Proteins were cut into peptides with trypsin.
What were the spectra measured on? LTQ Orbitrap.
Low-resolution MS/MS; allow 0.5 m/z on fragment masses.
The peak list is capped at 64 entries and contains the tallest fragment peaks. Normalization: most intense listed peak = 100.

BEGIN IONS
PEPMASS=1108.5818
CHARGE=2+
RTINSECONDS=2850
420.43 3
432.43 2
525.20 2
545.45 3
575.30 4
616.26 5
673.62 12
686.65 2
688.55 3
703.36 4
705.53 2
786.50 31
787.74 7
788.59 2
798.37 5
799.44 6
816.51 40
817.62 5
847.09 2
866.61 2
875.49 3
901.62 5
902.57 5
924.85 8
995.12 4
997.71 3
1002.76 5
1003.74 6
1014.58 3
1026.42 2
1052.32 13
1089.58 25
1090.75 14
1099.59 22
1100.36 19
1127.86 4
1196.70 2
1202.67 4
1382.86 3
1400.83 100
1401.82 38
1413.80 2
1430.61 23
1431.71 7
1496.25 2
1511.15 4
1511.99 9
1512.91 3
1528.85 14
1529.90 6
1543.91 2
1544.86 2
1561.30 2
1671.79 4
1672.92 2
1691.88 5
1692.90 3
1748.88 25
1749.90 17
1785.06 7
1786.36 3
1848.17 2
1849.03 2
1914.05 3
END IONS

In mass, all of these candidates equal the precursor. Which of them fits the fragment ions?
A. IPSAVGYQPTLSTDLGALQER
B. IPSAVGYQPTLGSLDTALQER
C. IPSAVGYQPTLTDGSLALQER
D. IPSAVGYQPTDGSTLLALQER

Best fit: A
Matched fragment ions of the b and y series: 26 for A, 20 for B, 20 for C and 18 for D.

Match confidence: firm
Annotated peaks: 616.26 y5, 786.50 y7 +LG, 901.62 y8 +D, 1089.58 y10 +ST, 1202.67 y11 +L, 1400.83 y13 +PT, 1528.85 y14 +Q, 1691.88 y15 +Y, 1748.88 y16 +G, 924.85 y17++ +V, 1003.74 y19++ +SA, 1052.32 y20++ +P, 688.55 b7, 816.51 b8 +Q, 1014.58 b10 +PT, 1430.61 b14, 1543.91 b15 +L, 1671.79 b17 +GA, 1785.06 b18 +L, 1382.86 y13-H2O, 798.37 b8-H2O, 799.44 b8-NH3, 1196.70 b12-H2O, 1413.80 b14-NH3, 1099.59 prec-H2O++, 817.62 b8 iso1, 1090.75 y10 iso1, 1401.82 y13 iso1, 1431.71 b14 iso1, 1529.90 y14 iso1, 1544.86 b15 iso1, 1672.92 b17 iso1, 1692.90 y15 iso1, 1749.90 y16 iso1